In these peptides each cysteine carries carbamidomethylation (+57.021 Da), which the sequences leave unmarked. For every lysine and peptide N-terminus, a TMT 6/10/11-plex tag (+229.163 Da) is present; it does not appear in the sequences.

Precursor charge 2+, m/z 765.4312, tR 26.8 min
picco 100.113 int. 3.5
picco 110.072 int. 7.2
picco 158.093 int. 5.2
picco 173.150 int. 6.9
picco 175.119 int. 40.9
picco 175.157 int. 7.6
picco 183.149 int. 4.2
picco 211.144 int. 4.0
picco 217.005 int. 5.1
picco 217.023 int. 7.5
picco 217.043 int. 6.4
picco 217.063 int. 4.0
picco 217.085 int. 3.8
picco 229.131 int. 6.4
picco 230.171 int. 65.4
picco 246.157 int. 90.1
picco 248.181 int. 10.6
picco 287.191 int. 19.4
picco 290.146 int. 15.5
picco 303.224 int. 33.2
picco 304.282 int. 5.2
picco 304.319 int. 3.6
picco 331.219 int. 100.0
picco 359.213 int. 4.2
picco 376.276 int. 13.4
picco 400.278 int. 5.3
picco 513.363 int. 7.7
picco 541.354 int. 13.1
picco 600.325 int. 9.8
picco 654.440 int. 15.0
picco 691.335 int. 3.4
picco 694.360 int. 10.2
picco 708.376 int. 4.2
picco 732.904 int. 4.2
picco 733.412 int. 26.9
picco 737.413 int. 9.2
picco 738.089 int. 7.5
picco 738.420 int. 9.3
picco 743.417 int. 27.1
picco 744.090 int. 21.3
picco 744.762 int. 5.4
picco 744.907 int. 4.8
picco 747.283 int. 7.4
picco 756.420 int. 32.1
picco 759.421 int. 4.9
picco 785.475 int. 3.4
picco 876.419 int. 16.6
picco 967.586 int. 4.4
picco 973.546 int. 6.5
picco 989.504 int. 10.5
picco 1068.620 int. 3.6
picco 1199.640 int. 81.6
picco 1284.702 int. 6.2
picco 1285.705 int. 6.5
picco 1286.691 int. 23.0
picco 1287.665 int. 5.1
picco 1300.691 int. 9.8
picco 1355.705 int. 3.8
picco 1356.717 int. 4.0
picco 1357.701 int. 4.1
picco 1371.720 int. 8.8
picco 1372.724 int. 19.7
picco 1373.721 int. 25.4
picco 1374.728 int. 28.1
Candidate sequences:
1. TPLLGQQTSEAR (99%)
Elemental formula: C62[13C]4H113N18[15N]O22
Monoisotopic mass: 1528.8412 Da
Intensity explained: 58%
Bond coverage: 8 of 11
Protein match: Ral guanine nucleotide dissociation stimulator like 3 (Ralgdsl3, A0ABK0LCF5)
Protein positions: 654-665
Species: Rattus norvegicus
Neutral mass: 1528.848 Da
Order not fixed by the main ion series: P2-L3, G5-Q6, S9-E10
Fragment annotation: y1-NH3+ at 158.093, y1+ at 175.119, internal-PL-CO at 183.149, internal-PL at 211.144, y2-NH3+ at 229.131, whole tag at 230.171, y2+ at 246.157, a1+ at 303.224, b1+ at 331.219, a2+ at 400.278, a3+ at 513.363, b3+ at 541.354, y11++ at 600.325, b4+ at 654.440, y6+ at 691.335, prec-H2O++ at 756.420, y8+ at 876.419, b7+ at 967.586, y9+ at 989.504, b8+ at 1068.620, y11+ at 1199.640, b10+ at 1284.702, b10+ isotope at 1285.705

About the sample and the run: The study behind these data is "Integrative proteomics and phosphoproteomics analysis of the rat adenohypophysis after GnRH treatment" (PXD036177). In terms of species, the sample is from Rattus norvegicus. Sample details: material: adenohypophysis; multiplexed conditions: negative control and GnRH (gonadorelin) treated. The protease used was trypsin. The instrument was Q Exactive HF, and the fragmentation method was HCD.